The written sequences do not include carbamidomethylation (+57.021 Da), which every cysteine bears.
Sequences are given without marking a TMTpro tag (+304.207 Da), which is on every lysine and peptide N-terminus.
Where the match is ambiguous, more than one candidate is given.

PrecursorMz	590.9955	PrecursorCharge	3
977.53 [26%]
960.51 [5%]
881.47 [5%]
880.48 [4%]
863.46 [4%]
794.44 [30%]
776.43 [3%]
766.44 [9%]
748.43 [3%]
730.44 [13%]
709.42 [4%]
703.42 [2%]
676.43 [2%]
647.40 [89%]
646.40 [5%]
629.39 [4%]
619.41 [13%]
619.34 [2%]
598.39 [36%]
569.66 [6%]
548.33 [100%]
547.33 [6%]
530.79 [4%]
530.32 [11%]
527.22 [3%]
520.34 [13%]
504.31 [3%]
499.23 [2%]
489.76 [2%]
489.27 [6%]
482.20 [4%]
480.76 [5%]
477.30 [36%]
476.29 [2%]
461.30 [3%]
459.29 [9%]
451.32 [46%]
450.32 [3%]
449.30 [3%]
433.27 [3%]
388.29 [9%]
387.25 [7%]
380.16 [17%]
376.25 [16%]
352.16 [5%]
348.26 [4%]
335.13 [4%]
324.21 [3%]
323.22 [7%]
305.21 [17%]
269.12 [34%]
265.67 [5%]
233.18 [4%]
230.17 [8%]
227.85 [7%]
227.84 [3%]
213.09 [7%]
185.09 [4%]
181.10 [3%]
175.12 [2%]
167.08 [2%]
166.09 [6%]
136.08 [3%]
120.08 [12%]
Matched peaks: y1 451.32, y2 598.39, y5 880.48, y6 977.53, y6^2+ 489.27, b1 376.25, b2 477.30, b3 548.33, b4 647.40, b5 794.44, y3-NH3 709.42, y4-NH3 766.44, y5-NH3 863.46, y6-NH3 960.51, y6-NH3^2+ 480.76, b2-H2O 459.29, b3-H2O 530.32, b4-H2O 629.39, b5-CH4SO 730.44, b5-H2O 776.43, a1 348.26, a2 449.30, a3 520.34, a4 619.41, precursor-CH4SO^3+ 569.66, int(PD[-18.0106]GQ) 380.16, int(PD[-18.0106]GQF) 527.22, imm(F) 120.08, intact tag 305.21
Possible sequences: {"ATAVM[+15.9949]PD[-18.0106]GQFK": 0.85}
Chemical formula: C67[13C]14H129N15[15N]4O22S
Theoretical neutral mass: 1769.9631 Da
Mass error: +0.9 ppm
Share of listed intensity explained: 76%
From protein: Peroxiredoxin-1 (PRDX1, Q06830)
Order not fixed by the main ion series: D7-Q9

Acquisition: Organism(s): Homo sapiens. Recorded for this sample: method: TMTpro 18-plex, Orbitrap HCD MS2. Protein digestion was performed with trypsin. These are HCD spectra.